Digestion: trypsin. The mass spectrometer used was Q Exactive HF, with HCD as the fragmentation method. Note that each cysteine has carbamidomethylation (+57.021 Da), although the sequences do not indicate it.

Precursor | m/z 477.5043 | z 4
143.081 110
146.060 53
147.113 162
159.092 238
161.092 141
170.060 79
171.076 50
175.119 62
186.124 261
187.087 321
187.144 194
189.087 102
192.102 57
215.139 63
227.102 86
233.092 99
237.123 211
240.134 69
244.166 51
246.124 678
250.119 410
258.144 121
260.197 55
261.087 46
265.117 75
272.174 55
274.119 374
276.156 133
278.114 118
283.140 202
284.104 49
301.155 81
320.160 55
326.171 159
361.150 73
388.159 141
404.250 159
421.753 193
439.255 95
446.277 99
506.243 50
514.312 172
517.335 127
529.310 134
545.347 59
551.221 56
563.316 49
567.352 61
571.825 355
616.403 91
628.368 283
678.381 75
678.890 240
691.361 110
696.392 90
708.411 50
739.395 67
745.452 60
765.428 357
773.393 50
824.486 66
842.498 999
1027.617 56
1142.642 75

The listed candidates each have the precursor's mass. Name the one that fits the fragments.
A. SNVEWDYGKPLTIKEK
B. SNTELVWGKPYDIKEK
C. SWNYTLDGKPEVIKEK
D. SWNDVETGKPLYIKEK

C fits best. Count the b and y ions that match: 6 for A, 4 for B, 17 for C and 6 for D.

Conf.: 99%
Peak annotations: y1 (147.113), immonium W (159.092), int(GK) (186.124), int(TL-CO) (187.144), int(TL) (215.139), int(PE) (227.102), int(YT-CO) (237.123), a2 (246.124), int(NY-CO) (250.119), y2-H2O (258.144), int(YT) (265.117), b2 (274.119), y2 (276.156), int(NY) (278.114), int(PEV) (326.171), b3 (388.159), y3 (404.250), y7++ (421.753), int(PEVI) (439.255), y9++ (514.312), y4 (517.335), b4 (551.221), y10-NH3++ (563.316), int(PEVIK) (567.352), y10++ (571.825), y5 (616.403), y11++ (628.368), y12++ (678.890), int(PEVIKE) (696.392), y6 (745.452), y7-H2O (824.486), y7 (842.498), y9 (1027.617), y10 (1142.642)